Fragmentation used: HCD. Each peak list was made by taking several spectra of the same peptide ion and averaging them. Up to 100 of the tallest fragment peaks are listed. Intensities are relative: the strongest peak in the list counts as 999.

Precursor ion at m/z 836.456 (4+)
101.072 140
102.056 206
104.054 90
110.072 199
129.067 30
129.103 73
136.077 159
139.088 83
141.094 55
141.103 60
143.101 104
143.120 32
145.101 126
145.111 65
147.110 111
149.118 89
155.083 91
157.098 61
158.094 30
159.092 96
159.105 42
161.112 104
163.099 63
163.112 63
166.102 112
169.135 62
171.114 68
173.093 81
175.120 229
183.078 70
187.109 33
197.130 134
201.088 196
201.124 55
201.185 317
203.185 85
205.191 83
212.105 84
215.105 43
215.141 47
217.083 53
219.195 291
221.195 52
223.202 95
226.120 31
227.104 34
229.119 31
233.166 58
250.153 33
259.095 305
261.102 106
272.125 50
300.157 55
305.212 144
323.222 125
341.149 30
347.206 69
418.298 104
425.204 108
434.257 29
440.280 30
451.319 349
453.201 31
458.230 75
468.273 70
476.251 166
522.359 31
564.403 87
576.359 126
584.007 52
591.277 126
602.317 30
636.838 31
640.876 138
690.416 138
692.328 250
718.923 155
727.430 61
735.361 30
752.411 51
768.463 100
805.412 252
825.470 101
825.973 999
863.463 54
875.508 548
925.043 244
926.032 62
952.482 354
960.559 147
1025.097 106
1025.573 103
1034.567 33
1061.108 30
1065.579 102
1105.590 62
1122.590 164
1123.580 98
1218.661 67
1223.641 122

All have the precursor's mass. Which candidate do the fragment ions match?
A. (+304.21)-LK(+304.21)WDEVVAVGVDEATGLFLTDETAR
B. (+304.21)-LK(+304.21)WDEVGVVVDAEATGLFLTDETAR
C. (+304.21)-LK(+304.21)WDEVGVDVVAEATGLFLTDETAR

C

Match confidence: 0.99
Assignments:
y1: 175.120
y3: 347.206
y4: 476.251
y5: 591.277
y6: 692.328
y7: 805.412
y8: 952.482
y9: 1065.579
y10: 1122.590
y11: 1223.641
b1: 418.298
b4++: 576.359
b5++: 640.876
b6++: 690.416
b7++: 718.923
b8++: 768.463
b9++: 825.973
b10++: 875.508
b11++: 925.043
b12++: 960.559
b13++: 1025.097
y1-NH3: 158.094
internal VG-CO: 129.103
internal VA-CO: 143.120
internal AT-CO: 145.101
internal AT-H2O: 155.083
internal VG: 157.098
internal VA: 171.114
internal AT: 173.093
internal AE-H2O: 183.078
internal VD-CO: 187.109
internal LT-H2O: 197.130
internal AE: 201.088
internal EV-CO: 201.124
internal VD: 215.105
internal LT: 215.141
internal TD: 217.083
internal EV: 229.119
internal GVD: 272.125
internal VAE: 300.157
internal K(+304.21)WDE: 863.463
imm. E: 102.056
imm. W: 159.092
intact tag: 305.212
y10 isotope: 1123.580